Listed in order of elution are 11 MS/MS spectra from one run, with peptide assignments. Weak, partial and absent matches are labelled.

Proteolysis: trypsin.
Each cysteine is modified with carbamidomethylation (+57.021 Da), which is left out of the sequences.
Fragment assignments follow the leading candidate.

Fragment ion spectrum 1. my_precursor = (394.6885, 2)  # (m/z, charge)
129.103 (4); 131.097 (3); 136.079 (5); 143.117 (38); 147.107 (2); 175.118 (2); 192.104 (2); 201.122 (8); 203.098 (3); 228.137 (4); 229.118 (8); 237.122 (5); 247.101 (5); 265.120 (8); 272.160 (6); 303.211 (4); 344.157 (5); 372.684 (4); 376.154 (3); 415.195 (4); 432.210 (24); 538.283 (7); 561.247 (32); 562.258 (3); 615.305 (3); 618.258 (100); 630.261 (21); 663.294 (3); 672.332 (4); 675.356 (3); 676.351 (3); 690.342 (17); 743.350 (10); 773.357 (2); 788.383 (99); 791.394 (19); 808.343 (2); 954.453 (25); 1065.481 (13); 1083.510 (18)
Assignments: {"175.118": "y1", "432.210": "y3", "561.247": "y4", "618.258": "y5", "228.137": "b3", "143.117": "a2", "788.383": "parent", "562.258": "y4 M+1"}
Proposed peptide: GIGEPCR - moderate, 80%

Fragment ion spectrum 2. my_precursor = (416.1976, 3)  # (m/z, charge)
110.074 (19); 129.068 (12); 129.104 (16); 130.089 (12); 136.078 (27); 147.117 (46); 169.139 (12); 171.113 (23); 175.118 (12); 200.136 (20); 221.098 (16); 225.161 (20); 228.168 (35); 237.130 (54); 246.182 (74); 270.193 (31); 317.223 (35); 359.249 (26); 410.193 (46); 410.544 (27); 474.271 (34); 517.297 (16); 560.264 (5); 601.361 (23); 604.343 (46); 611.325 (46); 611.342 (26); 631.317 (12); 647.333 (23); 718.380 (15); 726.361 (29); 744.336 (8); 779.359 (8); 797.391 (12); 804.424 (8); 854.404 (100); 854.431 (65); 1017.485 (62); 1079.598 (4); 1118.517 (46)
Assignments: {"175.118": "y1", "359.249": "y3", "474.271": "y4", "611.325": "y5", "726.361": "y6", "797.391": "y7", "854.404": "y8", "1017.485": "y9", "1118.517": "y10", "129.068": "b2", "779.359": "y7-H2O", "410.193": "parent-H2O+++", "221.098": "internal YG", "136.078": "imm Y"}
Proposed peptide: GATYGADHDLAR - very high, 99%
Molecular formula: C52H79N17O19

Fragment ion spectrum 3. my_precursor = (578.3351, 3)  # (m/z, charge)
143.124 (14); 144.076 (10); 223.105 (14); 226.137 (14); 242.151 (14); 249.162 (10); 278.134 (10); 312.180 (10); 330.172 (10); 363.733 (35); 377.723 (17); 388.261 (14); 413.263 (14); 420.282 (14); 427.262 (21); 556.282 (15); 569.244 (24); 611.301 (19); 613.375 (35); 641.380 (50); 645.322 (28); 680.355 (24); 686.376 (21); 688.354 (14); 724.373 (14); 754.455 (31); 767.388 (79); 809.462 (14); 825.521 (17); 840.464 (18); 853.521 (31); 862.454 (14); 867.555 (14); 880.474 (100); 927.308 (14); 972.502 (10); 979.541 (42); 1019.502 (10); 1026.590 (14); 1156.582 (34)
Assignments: {"388.261": "y3", "680.355": "y5", "767.388": "y6", "880.474": "y7", "979.541": "y8", "641.380": "b5", "754.455": "b6", "377.723": "b6++", "853.521": "b7", "427.262": "b7++", "862.454": "y7-H2O", "312.180": "b5-H2O++", "613.375": "a5", "825.521": "a7", "242.151": "internal QL"}
Proposed peptide: KRENILVLSYEQLK - high, 90%
Molecular formula: C78H133N21O23

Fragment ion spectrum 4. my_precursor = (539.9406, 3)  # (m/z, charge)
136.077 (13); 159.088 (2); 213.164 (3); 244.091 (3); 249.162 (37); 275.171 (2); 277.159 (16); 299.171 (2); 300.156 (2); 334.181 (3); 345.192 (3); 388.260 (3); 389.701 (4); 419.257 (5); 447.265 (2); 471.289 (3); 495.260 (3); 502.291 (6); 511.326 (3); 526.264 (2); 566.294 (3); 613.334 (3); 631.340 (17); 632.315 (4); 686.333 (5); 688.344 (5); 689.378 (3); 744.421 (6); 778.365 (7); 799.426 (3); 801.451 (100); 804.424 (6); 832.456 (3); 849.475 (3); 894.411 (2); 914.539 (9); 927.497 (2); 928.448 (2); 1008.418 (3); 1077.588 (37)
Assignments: {"495.260": "y4", "566.294": "y5", "778.365": "y7", "389.701": "y7++", "1008.418": "y9", "213.164": "b2", "511.326": "b5", "136.077": "imm Y"}
Proposed peptide: VIAINVDDPDAANYK - high, 90%
Molecular formula: C71H112N18O25
Apparently also in the isolation window: YLGIENLAGK, charge 2, m/z 539.30; its peaks: y3 275.171, b2 277.159, b3 334.181, y4 388.260, b4 447.265, y6 631.340, y7 744.421, y8 801.451, y9 914.539

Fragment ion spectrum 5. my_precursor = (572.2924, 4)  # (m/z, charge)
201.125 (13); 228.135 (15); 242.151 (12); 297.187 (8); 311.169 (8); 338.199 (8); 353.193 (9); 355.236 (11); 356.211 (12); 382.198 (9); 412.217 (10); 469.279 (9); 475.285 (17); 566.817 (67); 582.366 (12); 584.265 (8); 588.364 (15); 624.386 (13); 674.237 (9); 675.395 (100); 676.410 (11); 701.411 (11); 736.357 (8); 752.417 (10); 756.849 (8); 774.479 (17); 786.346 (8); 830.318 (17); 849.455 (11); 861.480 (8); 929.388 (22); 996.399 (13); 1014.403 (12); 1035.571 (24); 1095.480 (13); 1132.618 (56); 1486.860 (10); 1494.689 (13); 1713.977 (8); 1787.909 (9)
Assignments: {"475.285": "y4", "588.364": "y5", "675.395": "y6", "338.199": "y6++", "774.479": "y7", "861.480": "y8", "1787.909": "y16", "756.849": "b15++", "382.198": "b5-H2O", "752.417": "b9-NH3", "1494.689": "b15-H2O"}
Proposed peptide: AGASIVGVNCHFDPSVSLQTVK - high, 90%
Molecular formula: C99H160N28O32S

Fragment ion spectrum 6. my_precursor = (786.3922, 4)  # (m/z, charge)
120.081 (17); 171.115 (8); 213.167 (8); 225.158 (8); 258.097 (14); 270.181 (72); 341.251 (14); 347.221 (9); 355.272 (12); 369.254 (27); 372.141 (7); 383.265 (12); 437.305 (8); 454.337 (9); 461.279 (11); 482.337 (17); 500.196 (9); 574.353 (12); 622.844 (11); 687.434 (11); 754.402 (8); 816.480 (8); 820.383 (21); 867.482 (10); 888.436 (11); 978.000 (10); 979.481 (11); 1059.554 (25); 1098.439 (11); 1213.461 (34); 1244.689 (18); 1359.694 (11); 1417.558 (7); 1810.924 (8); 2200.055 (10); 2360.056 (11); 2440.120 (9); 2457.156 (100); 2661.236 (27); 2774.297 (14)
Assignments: no assignments
Proposed peptide: unidentified

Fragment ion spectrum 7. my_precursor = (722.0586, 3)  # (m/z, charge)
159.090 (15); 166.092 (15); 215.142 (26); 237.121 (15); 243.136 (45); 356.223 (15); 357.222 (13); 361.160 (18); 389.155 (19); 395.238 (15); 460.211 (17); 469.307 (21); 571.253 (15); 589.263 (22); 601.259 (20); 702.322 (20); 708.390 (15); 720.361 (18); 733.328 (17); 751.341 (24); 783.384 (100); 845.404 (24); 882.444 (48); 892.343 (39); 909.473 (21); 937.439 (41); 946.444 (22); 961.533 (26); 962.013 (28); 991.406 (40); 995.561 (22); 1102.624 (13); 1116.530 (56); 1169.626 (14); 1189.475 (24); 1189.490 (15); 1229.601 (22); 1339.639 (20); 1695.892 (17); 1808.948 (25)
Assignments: {"395.238": "y3", "783.384": "y7", "882.444": "y8", "995.561": "y9", "1339.639": "y12", "1695.892": "y15", "1808.948": "y16", "961.533": "y17++", "243.136": "b2", "356.223": "b3", "469.307": "b4", "1169.626": "b10", "215.142": "a2"}
Proposed peptide: LELLIDKTENLVDSSVTFK - high, 90%
Molecular formula: C97H162N22O33

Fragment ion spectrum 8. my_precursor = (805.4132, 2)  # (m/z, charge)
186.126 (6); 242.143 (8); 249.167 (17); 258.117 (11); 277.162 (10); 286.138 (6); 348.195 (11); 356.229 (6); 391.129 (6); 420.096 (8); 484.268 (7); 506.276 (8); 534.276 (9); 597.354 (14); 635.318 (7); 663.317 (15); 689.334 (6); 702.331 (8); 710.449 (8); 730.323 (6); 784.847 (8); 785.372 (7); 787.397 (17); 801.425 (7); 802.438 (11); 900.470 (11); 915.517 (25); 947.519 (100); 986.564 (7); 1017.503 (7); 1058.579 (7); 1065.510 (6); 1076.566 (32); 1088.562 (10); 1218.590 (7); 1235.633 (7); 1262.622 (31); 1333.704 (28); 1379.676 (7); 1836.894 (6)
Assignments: {"947.519": "y8", "1076.566": "y9", "1262.622": "y10", "1333.704": "y11", "277.162": "b2", "348.195": "b3", "534.276": "b4", "663.317": "b5", "356.229": "y3-H2O", "1058.579": "y9-H2O", "1218.590": "b10-H2O", "249.167": "a2", "506.276": "a4", "635.318": "a5"}
Proposed peptide: LYAWEPSFLEQVK - high, 90%
Molecular formula: C78H112N16O21

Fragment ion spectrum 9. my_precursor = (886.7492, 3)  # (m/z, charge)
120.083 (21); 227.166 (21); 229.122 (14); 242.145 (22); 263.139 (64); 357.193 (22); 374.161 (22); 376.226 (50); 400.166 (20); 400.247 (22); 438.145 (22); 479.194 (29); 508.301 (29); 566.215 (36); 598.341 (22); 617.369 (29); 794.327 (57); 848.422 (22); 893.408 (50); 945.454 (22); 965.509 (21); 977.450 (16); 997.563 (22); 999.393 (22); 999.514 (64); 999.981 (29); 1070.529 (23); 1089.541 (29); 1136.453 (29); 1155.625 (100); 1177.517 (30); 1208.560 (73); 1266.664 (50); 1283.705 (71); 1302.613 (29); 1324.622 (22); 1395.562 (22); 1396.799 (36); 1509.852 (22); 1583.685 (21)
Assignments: {"479.194": "y4", "566.215": "y5", "794.327": "y7", "893.408": "y8", "1136.453": "y10", "1395.562": "y13", "242.145": "b3", "848.422": "b8", "1089.541": "b10", "1302.613": "b13-H2O", "374.161": "internal GTTN", "120.083": "imm F"}
Proposed peptide: GLASLFQMQLSSGTTNEVDISGDCK - high, 90%
Molecular formula: C110H180N30O42S2

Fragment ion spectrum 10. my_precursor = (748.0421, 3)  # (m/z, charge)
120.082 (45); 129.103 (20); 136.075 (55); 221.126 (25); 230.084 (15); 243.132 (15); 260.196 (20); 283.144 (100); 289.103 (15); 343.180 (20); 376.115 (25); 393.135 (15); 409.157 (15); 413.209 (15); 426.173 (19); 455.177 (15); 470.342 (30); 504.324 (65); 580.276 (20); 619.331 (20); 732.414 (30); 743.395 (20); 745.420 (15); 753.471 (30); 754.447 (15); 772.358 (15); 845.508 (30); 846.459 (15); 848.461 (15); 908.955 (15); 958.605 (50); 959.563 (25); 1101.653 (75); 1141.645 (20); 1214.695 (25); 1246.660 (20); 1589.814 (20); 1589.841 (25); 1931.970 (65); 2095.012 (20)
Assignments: {"260.196": "y2", "470.342": "y4", "753.471": "y6", "1101.653": "y9", "1214.695": "y10", "1589.841": "y13", "908.955": "y15++", "1931.970": "y16", "2095.012": "y17", "426.173": "b3", "129.103": "y1-H2O", "283.144": "a2", "243.132": "internal IE", "376.115": "internal EDM", "393.135": "internal YDN", "120.082": "imm F", "136.075": "imm Y"}
Proposed peptide: FYDNIEDMIGYKPWPLIK - very high, 99%
Molecular formula: C108H156N22O28S

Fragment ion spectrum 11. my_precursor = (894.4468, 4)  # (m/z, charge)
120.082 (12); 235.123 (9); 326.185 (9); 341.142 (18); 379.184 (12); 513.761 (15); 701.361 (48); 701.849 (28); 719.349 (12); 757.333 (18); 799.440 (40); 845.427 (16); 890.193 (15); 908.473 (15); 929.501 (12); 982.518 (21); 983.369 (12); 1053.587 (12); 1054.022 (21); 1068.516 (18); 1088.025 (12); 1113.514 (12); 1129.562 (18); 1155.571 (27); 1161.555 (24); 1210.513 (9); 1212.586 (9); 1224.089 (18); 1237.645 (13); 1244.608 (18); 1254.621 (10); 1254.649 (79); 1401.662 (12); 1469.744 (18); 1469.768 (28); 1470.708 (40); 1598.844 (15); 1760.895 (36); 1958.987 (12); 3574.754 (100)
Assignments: {"982.518": "y8", "1129.562": "y9", "1244.608": "y10", "1469.744": "y12", "757.333": "b6", "379.184": "b6++", "513.761": "b9++", "1254.649": "b11", "1401.662": "b12", "701.361": "b12++", "799.440": "b14++", "1760.895": "b15", "929.501": "b16++", "1958.987": "b17", "1598.844": "y13-H2O", "1237.645": "b11-NH3", "1470.708": "b25-H2O++", "890.193": "parent-NH3++++", "3574.754": "parent", "341.142": "internal PQD", "120.082": "imm F"}
Proposed peptide: ARREEDGIVLDFPVYPTFPQDFHEVEDLIK - high, 90%
Molecular formula: C164H244N40O50